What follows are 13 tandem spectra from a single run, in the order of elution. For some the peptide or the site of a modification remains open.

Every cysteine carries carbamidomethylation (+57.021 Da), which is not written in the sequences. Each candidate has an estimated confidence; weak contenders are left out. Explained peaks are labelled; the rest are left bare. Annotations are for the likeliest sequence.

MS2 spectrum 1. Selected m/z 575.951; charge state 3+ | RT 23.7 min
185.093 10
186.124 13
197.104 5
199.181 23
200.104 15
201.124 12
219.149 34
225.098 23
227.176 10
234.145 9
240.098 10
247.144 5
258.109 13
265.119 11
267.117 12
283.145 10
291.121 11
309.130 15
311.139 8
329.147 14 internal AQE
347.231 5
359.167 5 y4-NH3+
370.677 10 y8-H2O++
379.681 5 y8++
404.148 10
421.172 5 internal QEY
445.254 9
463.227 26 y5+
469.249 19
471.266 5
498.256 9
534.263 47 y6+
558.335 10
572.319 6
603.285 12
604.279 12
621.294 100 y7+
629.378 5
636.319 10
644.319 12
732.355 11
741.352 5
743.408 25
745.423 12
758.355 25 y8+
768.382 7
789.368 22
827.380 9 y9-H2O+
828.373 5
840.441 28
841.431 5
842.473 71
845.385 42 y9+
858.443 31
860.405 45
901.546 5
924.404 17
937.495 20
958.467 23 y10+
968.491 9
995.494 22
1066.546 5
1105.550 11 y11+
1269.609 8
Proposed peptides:
1) KAQEYFLSHSASSGGR selected as M+1 (90%)
Mods: none; Elemental formula: C74H113N23O25; From protein: Dynein heavy chain, cytoplasmic (LMXM_25_0980, E9AXH6); Precursor neutral mass: 1724.831 Da (M+1 peak)

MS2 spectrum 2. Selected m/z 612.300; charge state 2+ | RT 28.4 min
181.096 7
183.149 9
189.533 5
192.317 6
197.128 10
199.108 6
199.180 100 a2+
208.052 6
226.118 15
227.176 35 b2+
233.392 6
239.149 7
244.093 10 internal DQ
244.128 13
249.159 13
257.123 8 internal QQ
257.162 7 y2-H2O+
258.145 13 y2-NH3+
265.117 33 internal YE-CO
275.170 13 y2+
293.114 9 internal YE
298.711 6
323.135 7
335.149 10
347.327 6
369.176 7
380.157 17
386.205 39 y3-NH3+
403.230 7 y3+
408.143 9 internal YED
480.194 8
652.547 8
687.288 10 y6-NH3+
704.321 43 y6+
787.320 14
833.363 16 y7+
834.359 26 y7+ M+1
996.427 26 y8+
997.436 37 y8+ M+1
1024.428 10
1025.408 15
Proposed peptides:
1) LLYEDADQQK selected as M+1 (99%)
Mods: none; Elemental formula: C53H83N13O20; From protein: Dynein heavy chain (LMXM_28_2880, E9B0B0); Precursor neutral mass: 1222.585 Da (M+1 peak)

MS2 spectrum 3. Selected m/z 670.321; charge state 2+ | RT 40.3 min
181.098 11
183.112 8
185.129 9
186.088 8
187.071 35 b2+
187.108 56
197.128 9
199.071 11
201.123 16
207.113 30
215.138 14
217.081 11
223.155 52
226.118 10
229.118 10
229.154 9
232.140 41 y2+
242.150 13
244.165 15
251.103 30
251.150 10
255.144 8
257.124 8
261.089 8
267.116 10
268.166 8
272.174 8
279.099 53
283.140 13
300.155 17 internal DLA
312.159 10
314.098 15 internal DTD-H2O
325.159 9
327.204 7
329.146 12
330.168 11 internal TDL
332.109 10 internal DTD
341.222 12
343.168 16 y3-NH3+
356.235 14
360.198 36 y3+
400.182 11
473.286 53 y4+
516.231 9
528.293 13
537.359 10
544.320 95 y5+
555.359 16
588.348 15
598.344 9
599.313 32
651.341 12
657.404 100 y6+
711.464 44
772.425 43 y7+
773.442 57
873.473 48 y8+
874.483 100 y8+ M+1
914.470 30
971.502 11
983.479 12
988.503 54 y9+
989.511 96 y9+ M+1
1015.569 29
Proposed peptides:
1) DAYDTDLALQGR selected as M+2 (99%)
Mods: none; Elemental formula: C56H88N16O22; From protein: RNA cytidine acetyltransferase (LMXM_17_1250, E9AR97); Precursor neutral mass: 1338.627 Da (M+2 peak)

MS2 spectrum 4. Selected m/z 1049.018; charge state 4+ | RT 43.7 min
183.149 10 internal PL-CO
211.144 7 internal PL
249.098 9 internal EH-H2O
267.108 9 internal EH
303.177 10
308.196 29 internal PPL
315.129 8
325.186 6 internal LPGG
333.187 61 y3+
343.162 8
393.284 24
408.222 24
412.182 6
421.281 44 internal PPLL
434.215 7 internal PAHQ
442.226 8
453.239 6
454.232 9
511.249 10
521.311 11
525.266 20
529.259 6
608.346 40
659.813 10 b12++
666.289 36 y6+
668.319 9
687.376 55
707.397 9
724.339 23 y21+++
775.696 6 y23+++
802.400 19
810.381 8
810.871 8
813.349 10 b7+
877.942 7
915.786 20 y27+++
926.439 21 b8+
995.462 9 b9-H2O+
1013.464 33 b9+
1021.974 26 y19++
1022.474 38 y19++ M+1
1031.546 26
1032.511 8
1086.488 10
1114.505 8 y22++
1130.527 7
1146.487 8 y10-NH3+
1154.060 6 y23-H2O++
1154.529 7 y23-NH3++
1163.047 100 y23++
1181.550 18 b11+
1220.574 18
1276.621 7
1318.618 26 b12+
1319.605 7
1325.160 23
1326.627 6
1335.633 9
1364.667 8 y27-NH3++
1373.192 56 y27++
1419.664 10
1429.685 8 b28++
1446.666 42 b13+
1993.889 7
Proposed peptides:
1) LTEHTCALSPAHQPPLLPGGAPAQQPTSAVPREDMSDASR selected as M+2 (90%)
Mods: only the fixed ones; Elemental formula: C177H284N54O60S2; From protein: Uncharacterized protein (LMXM_08_29_0480, E9AM31); Precursor neutral mass: 4192.043 Da (M+2 peak)

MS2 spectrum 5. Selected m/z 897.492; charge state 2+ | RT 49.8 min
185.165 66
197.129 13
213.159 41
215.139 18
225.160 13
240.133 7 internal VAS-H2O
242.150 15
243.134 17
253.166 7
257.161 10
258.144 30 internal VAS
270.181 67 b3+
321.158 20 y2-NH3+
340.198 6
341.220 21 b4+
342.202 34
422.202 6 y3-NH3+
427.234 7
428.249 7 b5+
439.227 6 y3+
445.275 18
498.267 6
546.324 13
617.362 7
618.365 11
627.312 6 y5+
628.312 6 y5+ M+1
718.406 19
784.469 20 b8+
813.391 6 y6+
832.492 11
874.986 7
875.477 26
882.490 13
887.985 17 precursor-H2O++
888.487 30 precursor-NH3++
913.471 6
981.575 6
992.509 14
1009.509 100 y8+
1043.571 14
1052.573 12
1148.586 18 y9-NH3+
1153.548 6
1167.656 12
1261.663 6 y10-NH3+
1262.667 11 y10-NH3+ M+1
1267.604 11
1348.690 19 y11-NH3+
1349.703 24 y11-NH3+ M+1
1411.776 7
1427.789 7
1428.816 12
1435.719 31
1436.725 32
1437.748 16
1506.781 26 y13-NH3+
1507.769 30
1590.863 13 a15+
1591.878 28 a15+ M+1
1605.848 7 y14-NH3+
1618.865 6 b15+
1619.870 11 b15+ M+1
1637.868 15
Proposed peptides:
1) AVVASSLRPVWSTTYR selected as M+1 (99%)
Mods: none; Elemental formula: C81H129N23O23; From protein: EF-hand domain-containing protein (LMXM_19_0340, E9ARY6); Precursor neutral mass: 1792.969 Da (M+1 peak)

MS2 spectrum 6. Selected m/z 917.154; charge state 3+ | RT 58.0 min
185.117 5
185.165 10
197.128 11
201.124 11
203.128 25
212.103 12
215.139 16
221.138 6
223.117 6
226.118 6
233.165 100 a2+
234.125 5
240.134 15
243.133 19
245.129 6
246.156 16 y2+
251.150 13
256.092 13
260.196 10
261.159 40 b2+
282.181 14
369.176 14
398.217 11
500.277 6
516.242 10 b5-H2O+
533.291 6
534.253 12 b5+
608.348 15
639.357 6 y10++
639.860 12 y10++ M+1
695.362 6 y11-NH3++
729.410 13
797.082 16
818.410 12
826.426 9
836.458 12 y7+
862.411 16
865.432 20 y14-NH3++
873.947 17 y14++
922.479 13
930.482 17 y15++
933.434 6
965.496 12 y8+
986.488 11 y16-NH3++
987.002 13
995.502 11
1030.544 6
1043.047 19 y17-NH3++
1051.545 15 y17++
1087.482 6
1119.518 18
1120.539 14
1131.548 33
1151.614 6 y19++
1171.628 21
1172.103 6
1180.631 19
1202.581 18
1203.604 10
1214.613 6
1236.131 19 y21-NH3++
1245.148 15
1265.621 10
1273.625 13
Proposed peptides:
1) FLEGSIIEIPNEERREYLTNVAR selected as M+1 (90%)
Mods: none; Elemental formula: C121H194N34O39; From protein: Chaperonin TCP20 (LMXM_13_1660, E9APJ0); Precursor neutral mass: 2748.440 Da (M+1 peak)

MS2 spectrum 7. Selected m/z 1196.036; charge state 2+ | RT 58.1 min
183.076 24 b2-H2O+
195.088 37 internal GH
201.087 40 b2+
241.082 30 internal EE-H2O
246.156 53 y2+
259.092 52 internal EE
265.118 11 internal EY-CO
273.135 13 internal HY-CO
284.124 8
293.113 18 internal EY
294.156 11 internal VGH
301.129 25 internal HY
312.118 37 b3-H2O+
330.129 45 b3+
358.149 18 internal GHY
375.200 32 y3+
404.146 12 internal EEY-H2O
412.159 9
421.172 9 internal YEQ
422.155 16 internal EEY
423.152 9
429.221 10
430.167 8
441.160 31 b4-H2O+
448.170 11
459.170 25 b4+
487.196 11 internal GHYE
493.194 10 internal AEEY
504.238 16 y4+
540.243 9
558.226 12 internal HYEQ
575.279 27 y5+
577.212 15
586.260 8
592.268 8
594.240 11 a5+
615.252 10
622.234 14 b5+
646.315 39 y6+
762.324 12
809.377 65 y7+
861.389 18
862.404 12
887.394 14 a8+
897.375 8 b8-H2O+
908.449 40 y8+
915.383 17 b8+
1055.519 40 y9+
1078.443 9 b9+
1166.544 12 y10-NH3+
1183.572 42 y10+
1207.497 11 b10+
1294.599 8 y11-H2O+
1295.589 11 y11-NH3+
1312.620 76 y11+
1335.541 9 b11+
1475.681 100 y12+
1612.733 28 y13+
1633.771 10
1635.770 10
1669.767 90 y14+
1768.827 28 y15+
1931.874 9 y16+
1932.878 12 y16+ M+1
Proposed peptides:
1) EAEEYVGHYEQFVYAAEEAR selected as M+1 (99%)
Mods: none; Elemental formula: C107H148N26O37; From protein: Paraflagellar rod protein (LMXM_07_0310, E9AL41); Precursor neutral mass: 2390.057 Da (M+1 peak)

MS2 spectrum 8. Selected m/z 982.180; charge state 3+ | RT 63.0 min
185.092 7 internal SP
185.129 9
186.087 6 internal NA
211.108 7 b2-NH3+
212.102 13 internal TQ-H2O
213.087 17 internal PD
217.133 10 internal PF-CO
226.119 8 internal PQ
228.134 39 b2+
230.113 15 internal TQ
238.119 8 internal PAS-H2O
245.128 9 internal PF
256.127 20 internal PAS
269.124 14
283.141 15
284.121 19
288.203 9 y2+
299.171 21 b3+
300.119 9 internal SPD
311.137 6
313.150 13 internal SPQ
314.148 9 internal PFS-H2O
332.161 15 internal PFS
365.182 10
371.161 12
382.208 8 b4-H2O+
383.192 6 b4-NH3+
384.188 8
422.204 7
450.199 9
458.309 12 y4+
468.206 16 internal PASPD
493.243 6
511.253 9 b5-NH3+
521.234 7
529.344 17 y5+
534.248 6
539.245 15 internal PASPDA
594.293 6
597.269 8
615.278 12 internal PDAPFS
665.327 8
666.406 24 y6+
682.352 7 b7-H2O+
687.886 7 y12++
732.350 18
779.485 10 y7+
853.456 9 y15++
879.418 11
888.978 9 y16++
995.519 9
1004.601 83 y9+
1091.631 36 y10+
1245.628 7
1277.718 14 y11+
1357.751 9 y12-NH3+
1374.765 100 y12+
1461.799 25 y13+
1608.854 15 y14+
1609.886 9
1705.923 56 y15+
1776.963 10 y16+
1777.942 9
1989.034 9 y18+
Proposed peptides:
1) LNATQTAPASPDAPFSPWSPQLHAAVLR selected as M+1 (99%)
Mods: none; Elemental formula: C133H203N37O39; From protein: Uncharacterized protein (LMXM_22_1070, E9AVT9); Precursor neutral mass: 2943.518 Da (M+1 peak)

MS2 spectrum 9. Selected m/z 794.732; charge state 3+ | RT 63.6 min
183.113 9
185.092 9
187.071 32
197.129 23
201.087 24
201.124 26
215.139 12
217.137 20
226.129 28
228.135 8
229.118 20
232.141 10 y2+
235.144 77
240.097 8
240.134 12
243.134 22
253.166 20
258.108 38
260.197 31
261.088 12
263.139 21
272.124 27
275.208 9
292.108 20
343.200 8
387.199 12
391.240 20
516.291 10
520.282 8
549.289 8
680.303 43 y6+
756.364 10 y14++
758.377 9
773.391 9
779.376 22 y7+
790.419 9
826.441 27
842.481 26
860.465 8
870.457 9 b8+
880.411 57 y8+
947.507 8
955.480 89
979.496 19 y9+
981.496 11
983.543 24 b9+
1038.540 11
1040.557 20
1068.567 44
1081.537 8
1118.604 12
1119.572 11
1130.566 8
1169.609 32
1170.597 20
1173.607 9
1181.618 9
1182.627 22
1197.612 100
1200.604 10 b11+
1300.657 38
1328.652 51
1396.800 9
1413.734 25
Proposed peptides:
1) VDISLRDALCGTTVTVSTMEGR selected as M+1 (90%)
Mods: only the fixed ones; Elemental formula: C97H169N29O36S2; From protein: Heat shock protein-like protein (LMXM_31_1940, E9B2X2); Precursor neutral mass: 2381.174 Da (M+1 peak)

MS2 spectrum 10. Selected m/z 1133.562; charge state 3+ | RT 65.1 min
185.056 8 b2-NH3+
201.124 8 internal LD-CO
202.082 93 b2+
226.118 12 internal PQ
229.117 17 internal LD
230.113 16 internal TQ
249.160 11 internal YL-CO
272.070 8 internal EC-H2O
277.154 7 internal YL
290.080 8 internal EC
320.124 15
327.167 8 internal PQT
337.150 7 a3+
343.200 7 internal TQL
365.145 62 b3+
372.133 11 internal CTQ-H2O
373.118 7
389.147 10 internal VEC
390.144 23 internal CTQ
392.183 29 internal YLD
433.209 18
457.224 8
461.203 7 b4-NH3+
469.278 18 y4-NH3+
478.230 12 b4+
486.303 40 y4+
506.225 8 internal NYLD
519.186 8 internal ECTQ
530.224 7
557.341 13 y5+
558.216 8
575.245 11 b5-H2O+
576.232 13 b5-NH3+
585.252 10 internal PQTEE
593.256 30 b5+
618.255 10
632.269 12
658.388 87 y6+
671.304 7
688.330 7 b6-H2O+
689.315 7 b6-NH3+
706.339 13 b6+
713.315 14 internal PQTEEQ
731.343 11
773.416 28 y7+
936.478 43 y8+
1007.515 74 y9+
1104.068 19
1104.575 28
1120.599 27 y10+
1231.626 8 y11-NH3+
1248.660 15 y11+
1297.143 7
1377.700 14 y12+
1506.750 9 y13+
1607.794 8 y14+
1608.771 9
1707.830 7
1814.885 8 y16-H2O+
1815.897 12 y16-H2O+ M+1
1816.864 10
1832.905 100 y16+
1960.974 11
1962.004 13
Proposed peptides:
1) SNYLDIVECTQLKPQTEEQIAYDTAPLTR selected as M+2 (90%)
2) SNYLDIVECTQ[Deamidated]LKPQTEEQIAYDTAPLTR selected as M+1 (5%)
The extra dalton could be deamidation or an isotope peak.
Mods: only the fixed ones; Elemental formula: C147H234N38O52S; From protein: Uncharacterized protein (LMXM_32_0110, E9B3I8); Precursor neutral mass: 3397.664 Da (M+2 peak)

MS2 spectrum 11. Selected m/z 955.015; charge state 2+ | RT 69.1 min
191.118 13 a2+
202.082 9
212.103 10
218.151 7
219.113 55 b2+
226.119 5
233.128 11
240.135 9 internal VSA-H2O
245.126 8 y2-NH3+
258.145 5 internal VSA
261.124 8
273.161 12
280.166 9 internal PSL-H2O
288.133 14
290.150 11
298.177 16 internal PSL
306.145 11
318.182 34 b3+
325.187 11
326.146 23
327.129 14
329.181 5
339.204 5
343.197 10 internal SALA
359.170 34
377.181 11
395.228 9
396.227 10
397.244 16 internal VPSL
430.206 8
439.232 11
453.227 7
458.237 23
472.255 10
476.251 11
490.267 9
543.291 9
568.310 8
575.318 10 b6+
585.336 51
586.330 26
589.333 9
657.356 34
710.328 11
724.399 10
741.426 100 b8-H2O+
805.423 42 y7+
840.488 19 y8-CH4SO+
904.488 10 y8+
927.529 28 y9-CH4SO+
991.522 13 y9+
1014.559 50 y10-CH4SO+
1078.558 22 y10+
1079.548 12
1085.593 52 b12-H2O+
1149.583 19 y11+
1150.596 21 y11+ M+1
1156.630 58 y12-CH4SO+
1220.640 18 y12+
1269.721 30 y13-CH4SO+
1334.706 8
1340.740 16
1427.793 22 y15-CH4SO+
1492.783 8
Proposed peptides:
1) FAVVSALAASSVPSLVM[Oxidation]SR selected as M+1 (99%)
Mods: oxidation on M17; Elemental formula: C84H142N22O26S; Precursor neutral mass: 1908.015 Da (M+1 peak)

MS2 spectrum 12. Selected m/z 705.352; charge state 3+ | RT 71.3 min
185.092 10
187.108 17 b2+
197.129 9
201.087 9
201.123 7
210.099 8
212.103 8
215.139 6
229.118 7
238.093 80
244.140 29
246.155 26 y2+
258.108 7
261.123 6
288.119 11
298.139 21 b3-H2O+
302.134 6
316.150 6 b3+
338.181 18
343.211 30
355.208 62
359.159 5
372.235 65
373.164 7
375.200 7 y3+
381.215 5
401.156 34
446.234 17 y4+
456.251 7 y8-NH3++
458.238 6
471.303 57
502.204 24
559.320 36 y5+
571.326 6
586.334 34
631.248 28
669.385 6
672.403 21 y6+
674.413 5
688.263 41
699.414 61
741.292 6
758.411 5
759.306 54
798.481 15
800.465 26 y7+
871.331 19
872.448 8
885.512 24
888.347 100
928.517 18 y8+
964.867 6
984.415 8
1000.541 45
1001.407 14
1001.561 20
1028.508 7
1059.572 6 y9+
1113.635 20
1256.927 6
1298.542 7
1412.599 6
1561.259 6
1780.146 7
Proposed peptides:
1) VSEAPSPVSAEMQQLLAEAR selected as M+1 (90%)
Mods: none; Elemental formula: C89H149N25O32S; From protein: Soluble NSF attachment protein, SNAP family protein (LMXM_02_0310, E9AJJ4); Precursor neutral mass: 2113.034 Da (M+1 peak)

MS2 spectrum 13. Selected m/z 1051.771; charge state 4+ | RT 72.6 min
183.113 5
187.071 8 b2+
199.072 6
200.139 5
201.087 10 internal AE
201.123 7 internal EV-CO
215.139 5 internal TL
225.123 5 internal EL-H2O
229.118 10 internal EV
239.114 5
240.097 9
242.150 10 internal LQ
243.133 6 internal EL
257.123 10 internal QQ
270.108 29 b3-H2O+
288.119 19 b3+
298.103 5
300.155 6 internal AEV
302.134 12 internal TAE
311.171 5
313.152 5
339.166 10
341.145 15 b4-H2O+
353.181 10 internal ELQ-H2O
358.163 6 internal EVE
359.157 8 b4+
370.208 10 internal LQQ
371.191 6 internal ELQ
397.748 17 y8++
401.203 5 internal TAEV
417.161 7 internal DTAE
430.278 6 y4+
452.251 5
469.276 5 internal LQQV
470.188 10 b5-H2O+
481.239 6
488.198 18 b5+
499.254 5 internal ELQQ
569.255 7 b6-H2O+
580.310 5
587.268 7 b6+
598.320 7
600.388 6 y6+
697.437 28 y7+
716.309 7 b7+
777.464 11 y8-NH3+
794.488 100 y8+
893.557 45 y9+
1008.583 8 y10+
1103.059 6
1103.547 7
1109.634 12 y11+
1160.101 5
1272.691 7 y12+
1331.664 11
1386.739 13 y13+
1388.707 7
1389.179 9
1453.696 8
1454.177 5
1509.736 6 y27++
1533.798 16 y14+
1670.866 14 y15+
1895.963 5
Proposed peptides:
1) ADTAEVELQQVLEDGANTLYFSHHFNYTDVPPGIAALR selected as M+2 (55%)
2) ADTAEVELQQVLEDGAN[Deamidated]TLYFSHHFNYTDVPPGIAALR selected as M+1 (40%)
The extra dalton could be deamidation or an isotope peak.
From protein: Leucine-rich repeat protein (LMXM_10_0180, E9AN24); Precursor neutral mass: 4203.055 Da (M+2 peak)

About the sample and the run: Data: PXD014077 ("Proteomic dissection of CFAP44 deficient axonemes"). The specimen is from Leishmania mexicana MHOM/GT/2001/U1103. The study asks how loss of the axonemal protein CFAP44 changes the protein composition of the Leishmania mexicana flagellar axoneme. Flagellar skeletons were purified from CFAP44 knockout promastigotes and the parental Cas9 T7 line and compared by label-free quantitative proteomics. Conditions of this sample: strain: MHOM/GT/2001/U1103 Cas9 T7; material: flagellar skeletons (axonemes) of promastigotes; genotype: parental (Cas9 T7); extract: detergent- and salt-insoluble flagellar skeleton fraction. Enzyme used for proteolysis: trypsin. Setup: Q Exactive, HCD.